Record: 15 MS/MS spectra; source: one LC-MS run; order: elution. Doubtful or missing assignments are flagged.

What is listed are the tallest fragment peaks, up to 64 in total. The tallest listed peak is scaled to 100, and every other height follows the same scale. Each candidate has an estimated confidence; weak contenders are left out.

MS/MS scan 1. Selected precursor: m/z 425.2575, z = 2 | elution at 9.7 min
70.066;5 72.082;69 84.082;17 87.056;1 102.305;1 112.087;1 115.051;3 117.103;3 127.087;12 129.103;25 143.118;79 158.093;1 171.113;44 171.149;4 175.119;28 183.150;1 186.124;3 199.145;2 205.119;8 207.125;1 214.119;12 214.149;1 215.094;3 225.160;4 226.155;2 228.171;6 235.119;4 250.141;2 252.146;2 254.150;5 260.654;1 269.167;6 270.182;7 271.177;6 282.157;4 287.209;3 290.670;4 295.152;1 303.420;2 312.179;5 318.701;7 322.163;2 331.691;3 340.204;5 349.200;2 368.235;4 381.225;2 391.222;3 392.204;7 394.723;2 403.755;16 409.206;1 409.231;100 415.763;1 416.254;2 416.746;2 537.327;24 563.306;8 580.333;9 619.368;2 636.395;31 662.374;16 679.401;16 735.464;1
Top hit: [+43.0058]-AVVKPHR, high, 85%
Explained intensity: 54%
Marked peaks:
immonium P: 70.066
immonium V: 72.082
immonium K-NH3: 84.082
a(1): 87.056
immonium R-NH3: 112.087
b(1): 115.051
y(1)-NH3: 158.093
internal VV-CO: 171.149
y(1): 175.119
a(2): 186.124
internal VV: 199.145
internal PH-CO: 207.125
b(2): 214.119
internal KP: 226.155
internal VK: 228.171
internal PH: 235.119
y(4)-NH3++: 260.654
y(4)++: 269.167
y(2)-NH3: 295.152
y(2): 312.179
y(5)++: 318.701
y(6)++: 368.235
y(3)-H2O: 391.222
y(3)-NH3: 392.204
y(3): 409.231
prec-H2O++: 416.254
prec-NH3++: 416.746
y(4): 537.327
y(5)-NH3: 619.368
y(5): 636.395
y(6): 735.464

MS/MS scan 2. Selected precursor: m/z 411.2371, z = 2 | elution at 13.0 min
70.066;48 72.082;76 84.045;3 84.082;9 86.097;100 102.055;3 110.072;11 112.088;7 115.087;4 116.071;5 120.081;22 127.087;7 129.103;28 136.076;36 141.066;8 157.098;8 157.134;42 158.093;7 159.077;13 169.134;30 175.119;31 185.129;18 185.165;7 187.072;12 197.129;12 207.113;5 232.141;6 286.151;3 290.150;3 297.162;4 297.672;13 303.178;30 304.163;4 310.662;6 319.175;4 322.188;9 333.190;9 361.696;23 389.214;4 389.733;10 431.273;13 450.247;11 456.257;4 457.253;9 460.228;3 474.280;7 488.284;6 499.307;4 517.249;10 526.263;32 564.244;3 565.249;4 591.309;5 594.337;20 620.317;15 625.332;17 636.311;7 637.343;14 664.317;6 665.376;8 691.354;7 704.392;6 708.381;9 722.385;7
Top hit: LAYK[+43.0058]AGR, high, 85%
Explained intensity: 39%
Marked peaks:
immonium L/I: 86.097
immonium R-NH3: 112.088
immonium Y: 136.076
a(2): 157.134
y(1)-NH3: 158.093
y(1): 175.119
b(2): 185.129
y(2): 232.141
y(3)-NH3: 286.151
y(3): 303.178
y(5)-NH3++: 310.662
y(5)++: 319.175
y(4)-NH3: 457.253
y(4): 474.280
y(5)-NH3: 620.317
y(5): 637.343
y(6)-NH3: 691.354
y(6): 708.381

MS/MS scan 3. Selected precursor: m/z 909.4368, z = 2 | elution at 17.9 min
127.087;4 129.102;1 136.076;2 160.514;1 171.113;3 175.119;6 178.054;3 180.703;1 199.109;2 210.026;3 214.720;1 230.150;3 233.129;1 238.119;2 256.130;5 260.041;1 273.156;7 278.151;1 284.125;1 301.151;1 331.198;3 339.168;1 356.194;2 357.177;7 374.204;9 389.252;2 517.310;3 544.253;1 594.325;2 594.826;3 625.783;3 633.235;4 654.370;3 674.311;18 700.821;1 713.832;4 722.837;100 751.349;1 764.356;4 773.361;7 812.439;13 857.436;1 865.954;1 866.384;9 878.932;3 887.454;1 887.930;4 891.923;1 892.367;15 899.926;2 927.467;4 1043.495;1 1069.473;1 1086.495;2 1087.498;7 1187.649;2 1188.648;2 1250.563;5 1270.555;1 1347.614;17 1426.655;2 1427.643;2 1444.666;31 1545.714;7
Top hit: TK[+43.0058]TPPYC[+57.0215]DGTHQTLR, low, 60% / [+43.0058]-TKTPPYC[+57.0215]DGTHQTLR, very low, 30%
Same sequence; the site is what is uncertain.
Marked peaks under the best match:
immonium Y: 136.076
internal TP-CO: 171.113
y(1): 175.119
internal TP: 199.109
b(2)-NH3: 256.130
b(2): 273.156
b(3)-H2O: 356.194
b(3)-NH3: 357.177
b(3): 374.204
y(3): 389.252
y(4): 517.310
y(9)++: 544.253
y(10)++: 625.783
internal PPYC[+57.0215]D: 633.235
y(5): 654.370
y(11)++: 674.311
y(12)-H2O++: 713.832
y(12)++: 722.837
y(13)-H2O++: 764.356
y(13)++: 773.361
y(7): 812.439
y(8): 927.467
y(9): 1087.498
y(10): 1250.563
y(11): 1347.614
y(12)-H2O: 1426.655
y(12)-NH3: 1427.643
y(12): 1444.666
y(13): 1545.714

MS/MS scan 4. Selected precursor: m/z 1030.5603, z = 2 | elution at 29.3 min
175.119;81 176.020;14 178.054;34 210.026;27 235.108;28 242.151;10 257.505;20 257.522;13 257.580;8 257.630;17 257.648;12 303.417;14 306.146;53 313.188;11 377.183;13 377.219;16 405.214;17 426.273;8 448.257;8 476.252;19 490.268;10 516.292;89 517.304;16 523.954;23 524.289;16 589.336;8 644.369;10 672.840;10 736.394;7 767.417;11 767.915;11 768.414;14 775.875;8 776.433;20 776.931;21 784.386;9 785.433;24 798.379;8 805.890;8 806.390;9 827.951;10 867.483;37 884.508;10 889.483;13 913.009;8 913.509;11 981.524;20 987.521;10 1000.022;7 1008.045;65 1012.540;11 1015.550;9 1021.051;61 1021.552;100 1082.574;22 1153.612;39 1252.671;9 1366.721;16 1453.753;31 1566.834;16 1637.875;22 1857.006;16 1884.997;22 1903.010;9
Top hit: YAAVALSNVATNPNRTQLR selected as M+1, very high, 99%
Explained intensity: 54%
Marked peaks:
y(1): 175.119
b(2): 235.108
internal QL: 242.151
b(3): 306.146
internal AAVA: 313.188
a(4): 377.219
b(4): 405.214
a(5): 448.257
b(5): 476.252
b(6): 589.336
y(15)++: 827.951
y(7)-NH3: 867.483
y(7): 884.508
b(9): 889.483
y(17)++: 913.009
y(17)++ M+1: 913.509
y(8)-NH3: 981.524
prec-H2O++: 1021.051
prec-NH3++: 1021.552
y(9)-NH3: 1082.574
y(10)-NH3: 1153.612
y(11)-NH3: 1252.671
y(12)-NH3: 1366.721
y(13)-NH3: 1453.753
y(14)-NH3: 1566.834
y(15)-NH3: 1637.875
a(18): 1857.006
b(18): 1884.997

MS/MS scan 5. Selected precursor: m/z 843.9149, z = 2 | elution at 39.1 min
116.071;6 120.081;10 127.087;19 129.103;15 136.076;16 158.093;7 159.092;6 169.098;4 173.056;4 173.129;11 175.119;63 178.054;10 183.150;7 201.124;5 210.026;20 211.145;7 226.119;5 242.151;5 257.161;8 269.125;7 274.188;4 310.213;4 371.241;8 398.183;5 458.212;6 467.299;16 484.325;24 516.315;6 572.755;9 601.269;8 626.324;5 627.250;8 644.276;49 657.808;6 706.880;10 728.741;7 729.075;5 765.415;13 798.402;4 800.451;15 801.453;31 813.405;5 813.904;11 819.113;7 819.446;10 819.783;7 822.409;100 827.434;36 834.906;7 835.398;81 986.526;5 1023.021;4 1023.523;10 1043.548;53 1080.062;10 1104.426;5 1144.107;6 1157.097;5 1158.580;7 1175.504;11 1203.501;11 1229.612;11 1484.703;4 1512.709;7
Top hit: [+43.0058]-GSNRADGWGC[+57.0215]VPIVR, moderate, 80%
Marked peaks:
y(1)-NH3: 158.093
immonium W: 159.092
internal DG: 173.056
y(1): 175.119
internal PI-CO: 183.150
internal PI: 211.145
y(2)-NH3: 257.161
y(2): 274.188
internal VPI: 310.213
b(4): 458.212
y(4)-NH3: 467.299
y(4): 484.325
b(6)-NH3: 627.250
b(6): 644.276
y(7): 800.451
prec-H2O++: 834.906
prec-NH3++: 835.398
y(8): 986.526
y(9): 1043.548
b(10): 1104.426
y(10): 1158.580
a(11): 1175.504
b(11): 1203.501
y(11): 1229.612
a(14): 1484.703
b(14): 1512.709

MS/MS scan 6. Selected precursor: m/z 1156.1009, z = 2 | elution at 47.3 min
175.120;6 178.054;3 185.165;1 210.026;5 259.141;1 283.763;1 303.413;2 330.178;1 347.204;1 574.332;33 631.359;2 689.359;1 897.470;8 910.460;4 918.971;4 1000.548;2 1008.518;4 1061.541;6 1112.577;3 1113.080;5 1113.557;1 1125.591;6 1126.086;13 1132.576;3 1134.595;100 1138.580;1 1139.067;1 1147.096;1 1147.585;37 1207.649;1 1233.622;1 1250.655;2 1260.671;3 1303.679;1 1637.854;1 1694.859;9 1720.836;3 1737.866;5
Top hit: IVFDRFTEK[+43.0058]APFQDGGIATR, low, 40%
Marked peaks:
y(1): 175.120
a(2): 185.165
y(2)-NH3: 259.141
y(3)-NH3: 330.178
y(3): 347.204
y(6): 574.332
b(5): 631.359
y(7): 689.359
y(16)-NH3++: 910.460
y(16)++: 918.971
b(8): 1008.518
y(10): 1061.541
y(11): 1132.576
prec-H2O++: 1147.096
prec-NH3++: 1147.585
b(10)-NH3: 1233.622
b(10): 1250.655
y(12): 1303.679
b(14)-NH3: 1720.836
b(14): 1737.866

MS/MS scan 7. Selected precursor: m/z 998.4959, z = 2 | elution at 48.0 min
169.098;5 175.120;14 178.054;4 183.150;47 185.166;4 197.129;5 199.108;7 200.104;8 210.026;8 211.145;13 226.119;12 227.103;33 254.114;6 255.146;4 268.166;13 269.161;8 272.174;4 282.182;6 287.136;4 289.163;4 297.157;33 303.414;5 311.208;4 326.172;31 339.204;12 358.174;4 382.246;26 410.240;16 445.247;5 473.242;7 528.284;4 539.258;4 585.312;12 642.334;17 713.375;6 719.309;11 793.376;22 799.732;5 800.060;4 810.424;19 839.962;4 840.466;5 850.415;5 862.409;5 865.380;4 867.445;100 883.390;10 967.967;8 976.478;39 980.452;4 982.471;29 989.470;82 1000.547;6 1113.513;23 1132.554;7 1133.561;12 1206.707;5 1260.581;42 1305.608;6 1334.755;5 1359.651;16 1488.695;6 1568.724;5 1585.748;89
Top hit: AGAPIPEVFMDGPAGPAQNR selected as M+1, very high, 99%
Explained intensity: 70%
Marked peaks:
internal AP: 169.098
y(1): 175.120
internal PI-CO: 183.150
internal PE-CO: 199.108
b(3): 200.104
internal PI: 211.145
internal GAP: 226.119
internal PE: 227.103
a(4): 269.161
internal API: 282.182
y(2): 289.163
b(4): 297.157
internal PEV: 326.172
internal GAPI: 339.204
a(5): 382.246
b(5): 410.240
internal PEVF: 473.242
y(5): 585.312
y(6): 642.334
y(7): 713.375
internal PEVFMD: 719.309
y(15)++: 793.376
y(8): 810.424
y(9)-NH3: 850.415
y(9): 867.445
y(10): 982.471
y(11): 1113.513
y(12): 1260.581
y(13): 1359.651
y(14): 1488.695
y(15)-NH3: 1568.724
y(15): 1585.748

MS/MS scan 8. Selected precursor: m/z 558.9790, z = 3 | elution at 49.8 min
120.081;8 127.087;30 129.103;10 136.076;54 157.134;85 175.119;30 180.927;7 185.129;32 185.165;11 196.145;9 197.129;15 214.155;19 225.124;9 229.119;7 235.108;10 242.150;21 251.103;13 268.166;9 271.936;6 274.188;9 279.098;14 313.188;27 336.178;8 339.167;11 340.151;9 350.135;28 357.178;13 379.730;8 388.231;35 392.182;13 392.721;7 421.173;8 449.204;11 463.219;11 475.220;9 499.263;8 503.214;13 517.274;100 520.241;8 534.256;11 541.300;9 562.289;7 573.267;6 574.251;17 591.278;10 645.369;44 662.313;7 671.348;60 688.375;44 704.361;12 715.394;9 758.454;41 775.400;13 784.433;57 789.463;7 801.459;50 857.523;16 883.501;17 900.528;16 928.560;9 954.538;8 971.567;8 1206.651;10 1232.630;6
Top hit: ALQIDYAVLK[+43.0058]ENVR, high, 90%
Explained intensity: 70%
Marked peaks:
immonium Y: 136.076
a(2): 157.134
y(1): 175.119
b(2): 185.129
internal LQ-CO: 214.155
internal ID: 229.119
internal YA: 235.108
internal LQ: 242.150
internal DY-CO: 251.103
y(2): 274.188
internal DY: 279.098
b(3): 313.188
y(5)-NH3++: 336.178
internal DYA: 350.135
internal QID: 357.178
y(3): 388.231
internal IDY: 392.182
y(6)-NH3++: 392.721
internal DYAV: 449.204
internal IDYA: 463.219
y(4)-H2O: 499.263
y(4): 517.274
internal QIDY: 520.241
b(5): 541.300
y(5)-NH3: 671.348
y(5): 688.375
b(6): 704.361
b(7): 775.400
y(6)-NH3: 784.433
y(6): 801.459
y(7)-NH3: 883.501
y(7): 900.528
y(8)-NH3: 954.538
y(8): 971.567
y(10)-NH3: 1232.630

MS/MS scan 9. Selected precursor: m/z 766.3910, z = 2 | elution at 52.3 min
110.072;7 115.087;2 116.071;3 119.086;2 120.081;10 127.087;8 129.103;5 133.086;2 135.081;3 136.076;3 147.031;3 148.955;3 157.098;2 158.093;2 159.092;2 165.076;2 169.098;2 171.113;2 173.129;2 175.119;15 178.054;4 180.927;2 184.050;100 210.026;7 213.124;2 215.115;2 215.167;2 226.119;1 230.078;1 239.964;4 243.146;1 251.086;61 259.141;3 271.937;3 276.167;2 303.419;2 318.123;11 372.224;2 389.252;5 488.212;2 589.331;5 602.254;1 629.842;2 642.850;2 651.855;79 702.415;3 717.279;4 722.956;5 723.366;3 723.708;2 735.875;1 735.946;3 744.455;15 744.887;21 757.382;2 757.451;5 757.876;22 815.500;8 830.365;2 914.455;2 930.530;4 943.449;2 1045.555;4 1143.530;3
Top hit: [+43.0058]-ADTRDDLIAELTR, high, 85%
Explained intensity: 35%
Marked peaks:
y(1)-NH3: 158.093
y(1): 175.119
b(2): 230.078
y(2)-NH3: 259.141
y(2): 276.167
y(3)-NH3: 372.224
y(3): 389.252
internal DTRD: 488.212
y(5): 589.331
b(5): 602.254
y(11)-H2O++: 642.850
y(11)++: 651.855
y(6): 702.415
b(6): 717.279
prec-H2O++: 757.382
prec-NH3++: 757.876
y(7): 815.500
b(7): 830.365
y(8): 930.530
b(8): 943.449
y(9): 1045.555
b(10): 1143.530

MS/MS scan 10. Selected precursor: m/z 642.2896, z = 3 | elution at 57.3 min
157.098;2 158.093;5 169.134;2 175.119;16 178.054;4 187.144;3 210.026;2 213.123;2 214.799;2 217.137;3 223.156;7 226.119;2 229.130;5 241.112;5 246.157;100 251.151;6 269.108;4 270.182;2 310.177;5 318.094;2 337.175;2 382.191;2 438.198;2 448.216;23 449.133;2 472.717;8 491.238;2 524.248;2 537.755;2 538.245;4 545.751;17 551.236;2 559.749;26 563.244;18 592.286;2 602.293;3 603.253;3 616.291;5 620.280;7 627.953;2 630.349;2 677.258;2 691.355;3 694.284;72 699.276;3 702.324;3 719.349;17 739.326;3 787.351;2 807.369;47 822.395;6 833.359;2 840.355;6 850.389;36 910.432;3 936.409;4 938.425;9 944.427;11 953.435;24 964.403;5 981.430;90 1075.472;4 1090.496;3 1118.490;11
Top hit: unassigned

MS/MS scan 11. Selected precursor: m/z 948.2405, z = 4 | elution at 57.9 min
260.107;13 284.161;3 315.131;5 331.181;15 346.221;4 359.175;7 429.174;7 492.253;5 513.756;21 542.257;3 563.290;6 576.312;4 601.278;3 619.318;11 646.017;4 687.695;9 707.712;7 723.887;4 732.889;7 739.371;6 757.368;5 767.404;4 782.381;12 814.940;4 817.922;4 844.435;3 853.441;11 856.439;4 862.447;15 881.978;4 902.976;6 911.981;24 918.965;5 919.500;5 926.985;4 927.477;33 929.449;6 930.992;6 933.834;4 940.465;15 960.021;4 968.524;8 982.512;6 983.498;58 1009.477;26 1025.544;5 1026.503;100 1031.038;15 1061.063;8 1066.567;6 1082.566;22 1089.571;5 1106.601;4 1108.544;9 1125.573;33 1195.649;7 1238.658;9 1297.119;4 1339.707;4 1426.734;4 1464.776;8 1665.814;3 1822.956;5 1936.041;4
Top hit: MAGVGGQGVVTGSHILSTAVINAGGESTIVPFYGSEK[+43.0058]R, high, 90%
Explained intensity: 64%
Marked peaks:
b(3): 260.107
internal AGGE: 315.131
a(4): 331.181
y(2): 346.221
b(4): 359.175
y(8)++: 513.756
y(9)++: 563.290
b(7): 601.278
y(5): 619.318
b(16)-H2O++: 723.887
b(16)++: 732.889
b(9): 757.368
b(17)-H2O++: 767.404
y(6): 782.381
b(18)-H2O++: 817.922
b(19)-H2O++: 853.441
b(10): 856.439
b(19)++: 862.447
b(20)-H2O++: 902.976
b(20)++: 911.981
y(7): 929.449
b(11)-NH3: 940.465
b(21)++: 968.524
y(8)-NH3: 1009.477
b(22)++: 1025.544
y(8): 1026.503
b(23)++: 1061.063
b(24)++: 1089.571
y(9)-NH3: 1108.544
y(9): 1125.573
y(10): 1238.658
y(11): 1339.707
y(12): 1426.734
b(16): 1464.776
b(20): 1822.956
b(21): 1936.041

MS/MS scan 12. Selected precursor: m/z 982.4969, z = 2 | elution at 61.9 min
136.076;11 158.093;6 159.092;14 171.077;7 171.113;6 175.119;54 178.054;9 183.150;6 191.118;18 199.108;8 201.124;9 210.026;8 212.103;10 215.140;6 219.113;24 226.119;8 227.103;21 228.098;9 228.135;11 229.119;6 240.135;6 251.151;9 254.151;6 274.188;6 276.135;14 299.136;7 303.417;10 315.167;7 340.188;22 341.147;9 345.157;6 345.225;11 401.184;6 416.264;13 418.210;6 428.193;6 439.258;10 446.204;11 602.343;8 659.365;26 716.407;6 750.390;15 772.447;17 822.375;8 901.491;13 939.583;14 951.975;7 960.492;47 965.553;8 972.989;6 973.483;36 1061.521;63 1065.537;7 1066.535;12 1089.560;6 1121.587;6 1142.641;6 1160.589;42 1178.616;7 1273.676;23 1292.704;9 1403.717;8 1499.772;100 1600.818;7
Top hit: AFGSTPELVC[+57.0215]ELGWAAVR selected as M+1, very high, 99%
Explained intensity: 65%
Marked peaks:
y(1)-NH3: 158.093
immonium W: 159.092
internal LG: 171.113
y(1): 175.119
a(2): 191.118
internal TP: 199.108
b(2): 219.113
internal PE: 227.103
y(2): 274.188
b(3): 276.135
internal PEL: 340.188
b(4)-H2O: 345.157
y(3): 345.225
y(4): 416.264
internal PELV: 439.258
b(5)-H2O: 446.204
y(5): 602.343
y(6): 659.365
y(13)++: 750.390
y(7): 772.447
y(8): 901.491
prec-H2O++: 972.989
prec-NH3++: 973.483
y(9): 1061.521
y(10): 1160.589
y(11): 1273.676
y(13): 1499.772
y(14): 1600.818

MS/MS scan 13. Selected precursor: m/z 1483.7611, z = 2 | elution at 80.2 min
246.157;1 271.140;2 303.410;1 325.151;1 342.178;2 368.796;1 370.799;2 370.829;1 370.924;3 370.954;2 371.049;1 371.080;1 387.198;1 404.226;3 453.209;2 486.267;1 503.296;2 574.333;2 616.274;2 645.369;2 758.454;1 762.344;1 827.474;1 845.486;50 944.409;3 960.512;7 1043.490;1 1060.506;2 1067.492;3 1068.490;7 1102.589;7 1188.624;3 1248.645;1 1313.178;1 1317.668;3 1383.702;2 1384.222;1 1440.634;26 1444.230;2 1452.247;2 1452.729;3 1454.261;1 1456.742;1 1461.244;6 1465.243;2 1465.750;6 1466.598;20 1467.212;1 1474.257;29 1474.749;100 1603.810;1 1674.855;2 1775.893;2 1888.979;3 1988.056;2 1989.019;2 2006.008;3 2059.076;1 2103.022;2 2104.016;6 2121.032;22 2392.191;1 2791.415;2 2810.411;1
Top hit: QAAAQYEQAVLTAFREVEDSLAAVGTAR selected as M+1, very high, 99%
Explained intensity: 74%
Marked peaks:
y(2): 246.157
b(3): 271.140
b(4)-NH3: 325.151
b(4): 342.178
y(4)-NH3: 387.198
y(4): 404.226
b(5)-NH3: 453.209
y(5)-NH3: 486.267
y(5): 503.296
y(6): 574.333
b(6)-NH3: 616.274
y(7): 645.369
y(8): 758.454
b(7): 762.344
y(9)-H2O: 827.474
y(9): 845.486
b(9)-NH3: 944.409
y(10): 960.512
b(10)-NH3: 1043.490
b(10): 1060.506
y(21)++: 1102.589
y(12): 1188.624
y(23)++: 1248.645
y(13): 1317.668
y(26)++: 1383.702
y(14)-NH3: 1456.742
prec-H2O++: 1474.257
prec-NH3++: 1474.749
y(15)-NH3: 1603.810
y(16)-NH3: 1674.855
y(17)-NH3: 1775.893
y(18)-NH3: 1888.979
y(19)-NH3: 1988.056
b(18): 2006.008
y(20)-NH3: 2059.076
b(19)-H2O: 2103.022
b(19)-NH3: 2104.016
b(19): 2121.032
b(22): 2392.191
b(27): 2791.415

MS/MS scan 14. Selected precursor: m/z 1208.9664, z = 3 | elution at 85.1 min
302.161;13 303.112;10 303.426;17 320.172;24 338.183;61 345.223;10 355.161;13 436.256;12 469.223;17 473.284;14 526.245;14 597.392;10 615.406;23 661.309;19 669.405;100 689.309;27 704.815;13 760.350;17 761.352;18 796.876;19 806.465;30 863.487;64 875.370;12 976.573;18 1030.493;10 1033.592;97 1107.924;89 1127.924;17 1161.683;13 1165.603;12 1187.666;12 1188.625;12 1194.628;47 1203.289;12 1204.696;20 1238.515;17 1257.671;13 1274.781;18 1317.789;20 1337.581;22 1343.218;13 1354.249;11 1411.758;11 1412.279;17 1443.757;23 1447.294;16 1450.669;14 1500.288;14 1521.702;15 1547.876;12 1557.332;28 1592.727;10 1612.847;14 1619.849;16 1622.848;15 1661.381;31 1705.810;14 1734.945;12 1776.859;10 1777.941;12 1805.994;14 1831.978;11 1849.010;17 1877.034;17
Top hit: LSHMGYADTFDVIAALAATEMVLK[+43.0058]GLGHPVQLGR, high, 90%
Explained intensity: 57%
Marked peaks:
b(3)-H2O: 320.172
b(3): 338.183
y(3): 345.223
b(4): 469.223
y(4): 473.284
b(5): 526.245
a(6): 661.309
y(6): 669.405
b(6): 689.309
b(7): 760.350
b(14)++: 761.352
b(15)++: 796.876
y(7): 806.465
y(8): 863.487
b(8): 875.370
y(9): 976.573
b(20)-H2O++: 1030.493
y(10): 1033.592
y(11)-NH3: 1187.666
prec-NH3+++: 1203.289
y(11): 1204.696
b(11): 1238.515
y(12): 1317.789
b(12): 1337.581
b(13): 1450.669
b(14): 1521.702
y(14): 1547.876
b(15): 1592.727
b(16): 1705.810
b(17): 1776.859
y(17)-NH3: 1831.978
y(17): 1849.010

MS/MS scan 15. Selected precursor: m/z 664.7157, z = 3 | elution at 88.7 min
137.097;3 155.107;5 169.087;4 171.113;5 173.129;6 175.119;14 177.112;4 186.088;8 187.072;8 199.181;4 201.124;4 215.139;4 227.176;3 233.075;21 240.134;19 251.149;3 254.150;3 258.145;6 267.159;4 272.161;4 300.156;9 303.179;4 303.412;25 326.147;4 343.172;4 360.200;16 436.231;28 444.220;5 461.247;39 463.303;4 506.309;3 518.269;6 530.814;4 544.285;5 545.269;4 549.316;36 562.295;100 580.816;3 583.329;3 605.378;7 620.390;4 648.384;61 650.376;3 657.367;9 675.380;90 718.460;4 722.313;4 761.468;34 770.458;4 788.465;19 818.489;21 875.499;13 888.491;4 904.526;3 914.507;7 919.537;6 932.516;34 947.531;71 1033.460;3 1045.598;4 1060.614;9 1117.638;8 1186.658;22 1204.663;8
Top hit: [+43.0058]-AALHLVLGELGSLLTTGQR, high, 85%
Explained intensity: 87%
Marked peaks:
internal LG: 171.113
internal SL-CO: 173.129
y(1): 175.119
b(2): 186.088
internal GE: 187.072
internal LL-CO: 199.181
internal SL: 201.124
internal LT: 215.139
internal LL: 227.176
internal LGS-H2O: 240.134
internal LH: 251.149
internal LGS: 258.145
internal LGE: 300.156
y(2): 303.179
y(3)-NH3: 343.172
y(3): 360.200
b(4): 436.231
y(4)-NH3: 444.220
y(4): 461.247
internal LHLV: 463.303
b(10)++: 530.814
y(5)-H2O: 544.285
y(5)-NH3: 545.269
b(5): 549.316
y(5): 562.295
a(6): 620.390
b(6): 648.384
b(13)-H2O++: 650.376
y(6)-H2O: 657.367
y(6): 675.380
b(7): 761.468
y(7)-H2O: 770.458
y(7): 788.465
b(8): 818.489
y(8): 875.499
y(9)-H2O: 914.507
a(9): 919.537
y(9): 932.516
b(9): 947.531
y(10): 1045.598
b(10): 1060.614
b(11): 1117.638
b(12)-H2O: 1186.658
b(12): 1204.663

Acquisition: organism=Candidatus Nitrospira inopinata. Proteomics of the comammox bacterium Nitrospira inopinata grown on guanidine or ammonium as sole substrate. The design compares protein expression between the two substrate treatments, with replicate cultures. The proteins had been digested by trypsin. The instrument was Q Exactive HF, and the fragmentation method was HCD.